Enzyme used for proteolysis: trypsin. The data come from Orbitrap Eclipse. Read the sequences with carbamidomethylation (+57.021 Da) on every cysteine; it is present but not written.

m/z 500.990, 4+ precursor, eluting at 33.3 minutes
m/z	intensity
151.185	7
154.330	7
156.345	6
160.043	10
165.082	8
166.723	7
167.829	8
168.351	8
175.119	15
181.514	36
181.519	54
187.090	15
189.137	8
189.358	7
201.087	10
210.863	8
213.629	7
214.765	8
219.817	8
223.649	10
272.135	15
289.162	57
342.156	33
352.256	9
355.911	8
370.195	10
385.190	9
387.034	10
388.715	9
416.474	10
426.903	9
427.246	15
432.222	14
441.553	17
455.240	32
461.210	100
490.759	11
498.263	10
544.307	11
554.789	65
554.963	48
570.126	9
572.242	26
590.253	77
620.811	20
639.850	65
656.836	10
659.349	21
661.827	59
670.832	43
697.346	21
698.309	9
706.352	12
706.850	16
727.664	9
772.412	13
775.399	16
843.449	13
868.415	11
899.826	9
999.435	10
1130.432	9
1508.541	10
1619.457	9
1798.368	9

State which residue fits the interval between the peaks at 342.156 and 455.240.
The spacing comes out at 113.084. That corresponds to leucine or isoleucine (L/I), residue mass 113.084.

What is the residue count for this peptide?
The peptide is 19 residues long.

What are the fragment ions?
175.119 → y1
289.162 → y2
461.210 → y4
590.253 → y5
342.156 → b3
455.240 → b4
772.412 → b7
843.449 → b8
490.759 → b9^2+
554.789 → b11^2+
370.195 → b11^3+
670.832 → b13^2+
706.352 → b14^2+
272.135 → y2-NH3
572.242 → y5-H2O
661.827 → b13-H2O^2+
697.346 → b14-H2O^2+
427.246 → a4
201.087 → internal-AE
706.850 → b14^2+ M+1

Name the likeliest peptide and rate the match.
FGHIIGFAHAGMTAEGDNR - 99%

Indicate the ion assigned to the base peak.
Peak at m/z 461.210, assigned y4: the last 4 residues (GDNR), charge 1+.